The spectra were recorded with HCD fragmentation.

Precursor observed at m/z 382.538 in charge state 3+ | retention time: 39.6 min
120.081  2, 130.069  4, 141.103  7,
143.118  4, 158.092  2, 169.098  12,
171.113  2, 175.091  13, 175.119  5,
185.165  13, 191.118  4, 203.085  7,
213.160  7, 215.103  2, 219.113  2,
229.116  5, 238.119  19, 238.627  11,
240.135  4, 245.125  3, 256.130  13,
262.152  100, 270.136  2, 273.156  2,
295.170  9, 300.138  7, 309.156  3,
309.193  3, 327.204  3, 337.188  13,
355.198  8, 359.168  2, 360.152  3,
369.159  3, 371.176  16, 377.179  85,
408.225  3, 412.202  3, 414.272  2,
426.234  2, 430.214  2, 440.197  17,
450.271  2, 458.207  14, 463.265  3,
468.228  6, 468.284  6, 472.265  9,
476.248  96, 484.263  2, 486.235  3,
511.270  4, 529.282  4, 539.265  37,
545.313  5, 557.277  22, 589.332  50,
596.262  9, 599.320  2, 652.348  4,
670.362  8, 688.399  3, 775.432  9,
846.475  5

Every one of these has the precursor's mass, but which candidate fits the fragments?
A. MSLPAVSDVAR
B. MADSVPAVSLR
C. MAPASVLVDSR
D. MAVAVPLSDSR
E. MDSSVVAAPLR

MAPASVLVDSR, option C.

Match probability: 99%
Assigned peaks: 262.15 y2+, 476.25 y4+, 377.18 y3+, 589.33 y5+, 539.27 b6-H2O+, 557.28 b6+, 238.12 int(PAS-H2O), 440.20 b5-H2O+, 371.18 b4+, 458.21 b5+, 256.13 int(PAS), 185.17 int(VL-CO), 175.09 a2+, 169.10 int(AP), 238.63 y4++, 295.17 y5++, 775.43 y7+, 472.27 y9++, 355.20 int(PASV), 670.36 b7+, 213.16 int(VL), 300.14 b3+, 203.09 b2+, 141.10 int(AP-CO), 468.28 int(PASVL), 846.48 y8+, 175.12 y1+, 240.14 int(APA), 652.35 b7-H2O+, 529.28 a6+, 688.40 y6+, 463.27 y9-H2O++, 245.13 y2-NH3+, 360.15 y3-NH3+, 158.09 y1-NH3+, 430.21 a5+, 215.10 int(VD), 359.17 y3-H2O+